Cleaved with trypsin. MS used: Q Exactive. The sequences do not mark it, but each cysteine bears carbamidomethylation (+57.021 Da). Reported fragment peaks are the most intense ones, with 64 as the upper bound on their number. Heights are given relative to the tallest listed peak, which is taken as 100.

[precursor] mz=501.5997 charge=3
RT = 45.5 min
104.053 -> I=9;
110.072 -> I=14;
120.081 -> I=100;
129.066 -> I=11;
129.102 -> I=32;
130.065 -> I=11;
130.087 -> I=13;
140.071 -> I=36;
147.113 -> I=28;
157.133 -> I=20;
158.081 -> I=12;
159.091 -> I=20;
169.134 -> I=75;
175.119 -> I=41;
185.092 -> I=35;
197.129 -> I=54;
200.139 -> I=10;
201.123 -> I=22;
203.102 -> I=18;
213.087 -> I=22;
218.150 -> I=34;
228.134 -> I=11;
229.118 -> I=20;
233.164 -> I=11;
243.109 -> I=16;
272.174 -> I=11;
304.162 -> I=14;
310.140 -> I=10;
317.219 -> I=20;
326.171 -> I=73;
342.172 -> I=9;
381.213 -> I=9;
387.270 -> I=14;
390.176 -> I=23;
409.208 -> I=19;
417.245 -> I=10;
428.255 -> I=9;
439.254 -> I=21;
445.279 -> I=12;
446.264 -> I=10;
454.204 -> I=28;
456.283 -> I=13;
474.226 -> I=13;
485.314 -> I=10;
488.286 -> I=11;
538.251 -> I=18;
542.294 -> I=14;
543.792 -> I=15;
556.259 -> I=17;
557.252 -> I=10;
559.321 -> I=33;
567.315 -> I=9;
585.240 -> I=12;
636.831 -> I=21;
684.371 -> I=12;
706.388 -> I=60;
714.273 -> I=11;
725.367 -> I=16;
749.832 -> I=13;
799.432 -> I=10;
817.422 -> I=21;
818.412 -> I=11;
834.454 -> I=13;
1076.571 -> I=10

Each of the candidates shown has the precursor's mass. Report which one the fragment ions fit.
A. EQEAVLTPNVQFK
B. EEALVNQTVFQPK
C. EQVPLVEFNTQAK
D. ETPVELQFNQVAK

Select D (ETPVELQFNQVAK). b and y ions that find a matching peak: 2 for A, 1 for B, 3 for C and 9 for D.

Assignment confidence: 0.99
What each peak is: F immonium at 120.081, internal PVE at 326.171, y6 at 706.388, y2 at 218.150, y5 at 559.321, y1-H2O at 129.102, y1 at 147.113, internal QFN at 390.176, y2-NH3 at 201.123, b2-H2O at 213.087, y7-NH3 at 817.422, internal PVEL at 439.254, y3 at 317.219, b4-H2O at 409.208, b5-H2O at 538.251, a2 at 203.102, b5 at 556.259, y5-NH3 at 542.294, y1-NH3 at 130.087, y7 at 834.454, y4 at 445.279, b3-H2O at 310.140, y2-H2O at 200.139, y9 at 1076.571, internal PVELQ at 567.315, y4-NH3 at 428.255